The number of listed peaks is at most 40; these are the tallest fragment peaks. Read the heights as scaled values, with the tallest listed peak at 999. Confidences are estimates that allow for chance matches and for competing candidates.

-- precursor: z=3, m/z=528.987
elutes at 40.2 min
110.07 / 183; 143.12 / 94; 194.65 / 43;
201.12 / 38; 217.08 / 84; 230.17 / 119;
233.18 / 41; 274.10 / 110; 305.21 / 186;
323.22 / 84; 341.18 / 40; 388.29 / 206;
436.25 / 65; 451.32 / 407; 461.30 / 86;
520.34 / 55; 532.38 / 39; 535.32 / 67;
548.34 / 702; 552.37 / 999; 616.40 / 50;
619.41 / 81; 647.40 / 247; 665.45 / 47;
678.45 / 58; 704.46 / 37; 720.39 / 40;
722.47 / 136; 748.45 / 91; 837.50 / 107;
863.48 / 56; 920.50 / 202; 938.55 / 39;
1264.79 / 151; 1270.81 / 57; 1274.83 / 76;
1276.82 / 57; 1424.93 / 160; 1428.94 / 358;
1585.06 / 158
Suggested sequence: DK[TMTpro]VTDGITK[TMTpro], probability 99%
Modified residues: a TMTpro tag on K2 and a TMTpro tag on K9; Formula: C57[13C]14H123N13[15N]4O22; Calculated mass: 1583.9380 Da; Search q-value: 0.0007; Protein: Microtubule-associated protein 2 (Map2, P15146); Location: 1532-1540; Measured neutral mass: 1583.939 Da
Peak annotations: 552.37 (y2) | 548.34 (b2) | 451.32 (y1) | 647.40 (b3) | 920.50 (b6) | 305.21 (cleaved tag) | 722.47 (y4) | 274.10 (internal TDG) | 837.50 (y5) | 748.45 (b4) | 217.08 (internal TD) | 619.41 (a3) | 863.48 (b5) | 520.34 (a2) | 665.45 (y3) | 532.38 (internal K[TMTpro]V) | 938.55 (y6) | 201.12 (internal VT) | 704.46 (y4-H2O)

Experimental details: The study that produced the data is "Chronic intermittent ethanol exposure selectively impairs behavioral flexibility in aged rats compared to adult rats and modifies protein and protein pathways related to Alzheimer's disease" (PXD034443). The sample under study is from Rattus norvegicus. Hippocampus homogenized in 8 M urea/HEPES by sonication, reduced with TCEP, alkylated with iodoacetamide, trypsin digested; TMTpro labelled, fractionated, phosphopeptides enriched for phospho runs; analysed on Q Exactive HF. The sample: material: hippocampus; time: young adult (8 weeks old at start); tmt mix: ethanol gavage and water gavage rats; fraction: 22. Digestion of the proteins employed trypsin. MS instrument: Q Exactive HF.